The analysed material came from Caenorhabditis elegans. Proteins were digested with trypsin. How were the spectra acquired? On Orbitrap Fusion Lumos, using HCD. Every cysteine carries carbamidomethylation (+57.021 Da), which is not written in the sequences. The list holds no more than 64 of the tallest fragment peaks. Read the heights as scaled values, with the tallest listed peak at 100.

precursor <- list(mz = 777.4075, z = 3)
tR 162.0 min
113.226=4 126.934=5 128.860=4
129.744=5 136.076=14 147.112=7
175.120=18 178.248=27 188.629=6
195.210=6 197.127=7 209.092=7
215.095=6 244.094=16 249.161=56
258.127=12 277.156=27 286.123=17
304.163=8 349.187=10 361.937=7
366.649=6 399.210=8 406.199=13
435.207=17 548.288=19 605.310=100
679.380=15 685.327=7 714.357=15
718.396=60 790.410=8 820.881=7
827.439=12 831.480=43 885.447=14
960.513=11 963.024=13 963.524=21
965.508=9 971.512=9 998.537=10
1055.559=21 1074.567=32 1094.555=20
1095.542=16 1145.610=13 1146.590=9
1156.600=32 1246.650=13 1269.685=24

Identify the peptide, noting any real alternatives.
YIEPPGGISGLTANELLGLMER
P(correct): 99%

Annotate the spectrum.
| m/z | ion |
|---|---|
| 605.310 | y5 |
| 718.396 | y6 |
| 249.161 | a2 |
| 831.480 | y7 |
| 1074.567 | y9 |
| 277.156 | b2 |
| 963.524 | y19++ 13C |
| 548.288 | y4 |
| 175.120 | y1 |
| 435.207 | y3 |
| 244.094 | internal-NE |
| 714.357 | b7 |
| 136.076 | Y immonium |
| 963.024 | y19++ |
| 1145.610 | y10 |
| 406.199 | b3 |
| 1246.650 | y11 |
| 827.439 | b8 |
| 960.513 | y8 |
| 304.163 | y2 |

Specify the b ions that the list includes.
b2, b3, b7 and b8.

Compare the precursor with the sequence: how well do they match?
The calculated m/z equals 777.4069; accordingly, the error equals +0.8 ppm.

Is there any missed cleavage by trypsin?
None.